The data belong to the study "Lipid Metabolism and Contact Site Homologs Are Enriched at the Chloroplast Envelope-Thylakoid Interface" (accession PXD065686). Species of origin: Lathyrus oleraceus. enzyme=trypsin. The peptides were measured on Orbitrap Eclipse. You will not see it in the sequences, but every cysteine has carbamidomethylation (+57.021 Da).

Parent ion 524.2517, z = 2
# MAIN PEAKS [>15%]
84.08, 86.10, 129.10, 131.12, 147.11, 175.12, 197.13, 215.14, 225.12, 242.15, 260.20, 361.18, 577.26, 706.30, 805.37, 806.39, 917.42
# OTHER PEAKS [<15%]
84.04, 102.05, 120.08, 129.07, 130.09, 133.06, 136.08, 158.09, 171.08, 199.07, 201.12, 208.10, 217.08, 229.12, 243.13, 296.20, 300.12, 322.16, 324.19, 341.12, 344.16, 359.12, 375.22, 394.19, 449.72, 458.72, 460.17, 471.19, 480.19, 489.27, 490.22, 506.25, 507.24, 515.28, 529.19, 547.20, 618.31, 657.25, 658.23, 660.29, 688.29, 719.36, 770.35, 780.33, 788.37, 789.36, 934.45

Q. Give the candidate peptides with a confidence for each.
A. EIVESEGER
Chance of being right: 0.99

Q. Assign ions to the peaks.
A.
175.12 → y1+
361.18 → y3+
490.22 → y4+
577.26 → y5+
706.30 → y6+
805.37 → y7+
243.13 → b2+
158.09 → y1-NH3+
344.16 → y3-NH3+
688.29 → y6-H2O+
394.19 → y7-H2O++
225.12 → b2-H2O+
324.19 → b3-H2O+
102.05 → a1+
215.14 → a2+
199.07 → ES-H2O internal
201.12 → VE-CO internal
217.08 → ES internal
229.12 → VE internal
84.04 → E-H2O immonium
86.10 → L/I immonium
Probable co-eluting peptide: LQSTENDLK, charge 2, m/z 524.27; its peaks: y1+ 147.11, b2+ 242.15, y2+ 260.20, y3+ 375.22, y4+ 489.27, y5+ 618.31, y6+ 719.36, y7+ 806.39, y8+ 934.45